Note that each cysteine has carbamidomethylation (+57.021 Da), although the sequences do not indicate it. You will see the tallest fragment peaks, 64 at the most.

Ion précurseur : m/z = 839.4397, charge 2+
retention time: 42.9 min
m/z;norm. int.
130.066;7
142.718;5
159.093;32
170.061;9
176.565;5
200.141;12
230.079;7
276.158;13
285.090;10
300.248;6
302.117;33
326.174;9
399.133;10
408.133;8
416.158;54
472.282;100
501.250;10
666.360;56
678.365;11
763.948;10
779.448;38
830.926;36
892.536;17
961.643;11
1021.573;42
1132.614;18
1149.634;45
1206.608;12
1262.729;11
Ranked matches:
#1 WDNIQELLGHPVEK (prob. 99%)
Elemental formula: C76H116N20O23 | Bond coverage: 9 of 13 | From protein: Phagosome assembly factor 1 (PHAF1, Q9BSU1) | Observed mass: 1676.865 Da | Residues the ladder does not order: W1-D2, G9-H10, P11-V12, E13-K14
Fragment ions: 276.158 is y2, 472.282 is y4, 666.360 is y6, 779.448 is y7, 892.536 is y8, 1021.573 is y9, 1149.634 is y10, 1262.729 is y11, 302.117 is b2, 416.158 is b3, 1206.608 is b10, 1132.614 is y10-17, 399.133 is b3-17, 830.926 is precursor-17^2, 230.079 is DN internal, 326.174 is PVE internal, 159.093 is Imm-W

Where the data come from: Sample source (organism): Homo sapiens. Proteolysis: trypsin. Fragmentation type: HCD.